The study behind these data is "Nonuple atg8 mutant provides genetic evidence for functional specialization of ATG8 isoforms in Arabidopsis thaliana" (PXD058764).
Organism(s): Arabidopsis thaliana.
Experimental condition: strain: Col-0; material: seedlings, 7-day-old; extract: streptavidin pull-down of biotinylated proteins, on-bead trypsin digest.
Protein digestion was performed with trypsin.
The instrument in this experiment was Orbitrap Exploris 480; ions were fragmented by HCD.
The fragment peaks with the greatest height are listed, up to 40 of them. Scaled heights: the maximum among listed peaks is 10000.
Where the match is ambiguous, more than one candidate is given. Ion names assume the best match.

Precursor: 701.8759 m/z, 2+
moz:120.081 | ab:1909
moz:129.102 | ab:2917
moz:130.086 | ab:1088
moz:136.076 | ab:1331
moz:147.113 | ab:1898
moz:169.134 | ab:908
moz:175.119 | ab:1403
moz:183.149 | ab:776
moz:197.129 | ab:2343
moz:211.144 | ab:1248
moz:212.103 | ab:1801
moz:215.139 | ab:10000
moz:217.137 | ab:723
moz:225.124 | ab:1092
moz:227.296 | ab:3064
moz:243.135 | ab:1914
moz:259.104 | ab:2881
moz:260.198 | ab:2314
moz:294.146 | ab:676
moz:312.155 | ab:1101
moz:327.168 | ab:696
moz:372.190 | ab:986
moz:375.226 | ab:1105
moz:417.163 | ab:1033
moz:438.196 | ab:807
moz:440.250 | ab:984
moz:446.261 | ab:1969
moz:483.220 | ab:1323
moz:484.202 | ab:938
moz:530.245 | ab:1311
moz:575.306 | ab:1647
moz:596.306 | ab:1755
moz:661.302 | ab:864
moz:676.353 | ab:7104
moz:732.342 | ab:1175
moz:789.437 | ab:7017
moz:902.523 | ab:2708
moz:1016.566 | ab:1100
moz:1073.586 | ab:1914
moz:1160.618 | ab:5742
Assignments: 129.10 -> y1-H2O | 130.09 -> y1-NH3 | 147.11 -> y1 | 215.14 -> a2 | 225.12 -> b2-H2O | 243.14 -> b2 | 259.10 -> int(SGN) | 260.20 -> y2 | 312.16 -> b3-H2O | 372.19 -> int(LSGN) | 375.23 -> y3 | 417.16 -> int(TEAD) | 446.26 -> y4 | 483.22 -> b5-H2O | 484.20 -> b5-NH3 | 575.31 -> y5 | 596.31 -> b6-H2O | 676.35 -> y6 | 789.44 -> y7 | 902.52 -> y8 | 1016.57 -> y9 | 1073.59 -> y10 | 1160.62 -> y11
Candidate: ELSGNLLTEADLK [secure]
Modifications: none | Formula: C60H103N15O23 | Error: +1.5 ppm | Intensity explained: 74% | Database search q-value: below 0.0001 | Observed mass: 1401.737 Da | Order not shown by the fragments: E1-L2